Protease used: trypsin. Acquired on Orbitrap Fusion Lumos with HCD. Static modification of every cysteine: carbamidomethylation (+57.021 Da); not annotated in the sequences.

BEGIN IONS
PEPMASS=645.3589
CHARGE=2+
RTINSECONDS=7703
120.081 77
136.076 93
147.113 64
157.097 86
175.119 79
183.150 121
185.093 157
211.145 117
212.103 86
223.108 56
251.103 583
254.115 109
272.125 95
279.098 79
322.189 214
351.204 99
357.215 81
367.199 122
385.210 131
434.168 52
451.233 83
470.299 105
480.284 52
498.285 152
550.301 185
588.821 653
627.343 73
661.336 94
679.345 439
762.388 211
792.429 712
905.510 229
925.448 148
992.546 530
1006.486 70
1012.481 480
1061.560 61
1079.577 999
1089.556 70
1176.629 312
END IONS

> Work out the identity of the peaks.
120.081 F immonium; 157.097 PS-CO internal; 175.119 y_1; 183.150 a_2; 185.093 PS internal; 211.145 b_2; 254.115 PSS-H2O internal; 272.125 PSS internal; 322.189 y_2; 357.215 a_4; 367.199 b_4-H2O; 385.210 b_4; 451.233 y_3; 480.284 b_5-H2O; 550.301 y_4; 588.821 y_10^2+; 661.336 y_5-H2O; 679.345 y_5; 792.429 y_6; 905.510 y_7; 992.546 y_8; 1061.560 y_9-H2O; 1079.577 y_9; 1176.629 y_10

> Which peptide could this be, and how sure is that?
IPSSLLEVEFR - 99%
Further peaks fit a co-eluting peptide: DYSYTYFGFK, 2+, precursor 645.79. Ions: 147.113 y_1; 279.098 b_2; 351.204 y_3; 762.388 y_6; 925.448 y_7; 1012.481 y_8